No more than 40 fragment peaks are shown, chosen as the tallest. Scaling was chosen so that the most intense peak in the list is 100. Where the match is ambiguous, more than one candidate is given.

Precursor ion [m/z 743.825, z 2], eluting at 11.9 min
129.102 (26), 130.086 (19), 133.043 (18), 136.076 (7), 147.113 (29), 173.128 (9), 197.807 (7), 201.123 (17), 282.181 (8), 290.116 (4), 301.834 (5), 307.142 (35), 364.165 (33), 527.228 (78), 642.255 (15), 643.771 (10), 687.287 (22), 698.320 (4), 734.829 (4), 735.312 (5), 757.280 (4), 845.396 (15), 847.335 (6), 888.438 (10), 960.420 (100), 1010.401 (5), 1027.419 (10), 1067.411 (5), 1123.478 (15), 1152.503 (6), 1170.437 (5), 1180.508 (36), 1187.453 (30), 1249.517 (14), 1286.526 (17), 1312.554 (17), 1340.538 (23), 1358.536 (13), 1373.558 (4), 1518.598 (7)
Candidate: LSVC(cam)NRDDYGC(cam)K [very high]
Backbone bonds with an ion: 10 of 11
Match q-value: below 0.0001
Protein match: GPI anchored serine-threonine rich protein (SMACR_06295, A0A8S8ZWL4)
Position in protein: 40-51
Organism: Sordaria macrospora
Neutral mass: 1485.635 Da
What each peak is: 960.42 (b8+); 527.23 (y4+); 1180.51 (b10+); 307.14 (y2+); 364.17 (y3+); 1187.45 (y9+); 147.11 (y1+); 129.10 (y1-H2O+); 1340.54 (b11+); 687.29 (y11++); 130.09 (y1-NH3+); 133.04 (Imm-C(cam)); 201.12 (b2+); 1286.53 (y10+); 845.40 (b7+); 642.26 (y5+); 1123.48 (b9+); 643.77 (y10++); 1027.42 (y8+); 173.13 (a2+); 282.18 (b3-H2O+); 136.08 (Imm-Y); 1152.50 (a10+); 735.31 (precursor-NH3++); 1170.44 (y9-NH3+); 1010.40 (y8-NH3+); 1373.56 (y11+); 734.83 (precursor-H2O++); 757.28 (y6+); 290.12 (y2-NH3+)

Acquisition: Origin (species): Sordaria macrospora. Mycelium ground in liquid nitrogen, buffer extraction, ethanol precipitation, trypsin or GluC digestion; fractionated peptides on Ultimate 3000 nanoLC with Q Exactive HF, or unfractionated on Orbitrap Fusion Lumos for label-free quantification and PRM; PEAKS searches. Sample conditions: strain: R19027 (wild type); genotype: wild type; genome: PRJNA391581; material: mycelium; time: 7 days; medium: BMM liquid medium; method: trypsin digestion, pH 8. Digestion was done with trypsin.